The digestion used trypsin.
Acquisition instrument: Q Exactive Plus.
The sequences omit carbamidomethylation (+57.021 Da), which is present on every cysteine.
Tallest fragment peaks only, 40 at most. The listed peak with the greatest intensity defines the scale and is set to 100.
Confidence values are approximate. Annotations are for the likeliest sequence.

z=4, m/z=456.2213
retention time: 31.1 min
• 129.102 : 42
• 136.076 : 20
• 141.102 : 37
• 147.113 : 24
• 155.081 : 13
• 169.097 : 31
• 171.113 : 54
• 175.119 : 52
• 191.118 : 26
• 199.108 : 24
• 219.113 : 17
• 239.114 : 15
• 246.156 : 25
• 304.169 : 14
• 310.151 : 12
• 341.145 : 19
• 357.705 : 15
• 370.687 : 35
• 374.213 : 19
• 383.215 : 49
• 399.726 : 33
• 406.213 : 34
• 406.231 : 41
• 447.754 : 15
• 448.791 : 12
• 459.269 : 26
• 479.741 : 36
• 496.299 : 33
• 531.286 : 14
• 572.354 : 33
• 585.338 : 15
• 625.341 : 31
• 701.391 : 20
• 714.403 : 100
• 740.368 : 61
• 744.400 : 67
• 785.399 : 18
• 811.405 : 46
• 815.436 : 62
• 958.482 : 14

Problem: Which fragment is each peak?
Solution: 175.119 -> y1 | 246.156 -> y2 | 304.169 -> y5-H2O^2 | 310.151 -> internal-THA | 370.687 -> y6^2 | 383.215 -> y3 | 479.741 -> y8^2 | 496.299 -> y4 | 625.341 -> y5 | 740.368 -> y6 | 811.405 -> y7 | 958.482 -> y8

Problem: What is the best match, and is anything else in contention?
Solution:
1. NQTHAPSGAFADELHAR: 0.99

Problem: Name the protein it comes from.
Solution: BOS complex subunit NCLN (TGGT1_231130, S7V256), residues 602 to 618.

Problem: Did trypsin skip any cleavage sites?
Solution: It has none.

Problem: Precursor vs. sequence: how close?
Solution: The calculated m/z comes out at 456.2211, for an error of +0.4 ppm.